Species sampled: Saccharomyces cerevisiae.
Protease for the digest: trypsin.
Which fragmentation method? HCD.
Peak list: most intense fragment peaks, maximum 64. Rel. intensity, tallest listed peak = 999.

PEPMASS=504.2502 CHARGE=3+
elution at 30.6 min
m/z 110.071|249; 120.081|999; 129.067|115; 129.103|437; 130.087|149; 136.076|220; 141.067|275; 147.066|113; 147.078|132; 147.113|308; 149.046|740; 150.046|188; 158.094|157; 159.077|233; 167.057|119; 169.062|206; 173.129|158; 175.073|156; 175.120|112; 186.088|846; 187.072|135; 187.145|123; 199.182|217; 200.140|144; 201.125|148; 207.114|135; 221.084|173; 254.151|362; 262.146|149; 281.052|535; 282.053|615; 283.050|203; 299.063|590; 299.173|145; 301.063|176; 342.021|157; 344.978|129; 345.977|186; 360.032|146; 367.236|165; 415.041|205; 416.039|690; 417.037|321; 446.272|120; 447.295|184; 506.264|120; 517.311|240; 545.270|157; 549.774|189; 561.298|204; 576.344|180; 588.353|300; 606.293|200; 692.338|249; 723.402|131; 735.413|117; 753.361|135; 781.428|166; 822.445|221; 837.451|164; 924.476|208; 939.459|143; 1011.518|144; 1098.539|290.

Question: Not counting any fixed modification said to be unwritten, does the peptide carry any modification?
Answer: Modifications to report: none.

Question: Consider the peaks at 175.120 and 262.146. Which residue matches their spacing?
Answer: Gap of 87.026 observed, consistent with residue mass 87.032 for serine (S).

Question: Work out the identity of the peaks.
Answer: [(175.12, "y1"), (262.15, "y2"), (606.29, "y5"), (753.36, "y6"), (939.46, "y8"), (159.08, "b2"), (158.09, "y1-NH3"), (141.07, "b2-H2O"), (254.15, "b3-H2O"), (110.07, "H immonium"), (120.08, "F immonium"), (136.08, "Y immonium")]

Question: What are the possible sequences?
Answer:
  TGLYHSVFSQESR, 0.99

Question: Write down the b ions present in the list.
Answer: b2.

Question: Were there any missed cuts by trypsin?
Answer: Missed cleavages: none.

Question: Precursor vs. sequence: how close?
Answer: Referenced to the computed m/z of 504.2477, the error is +5.0 ppm.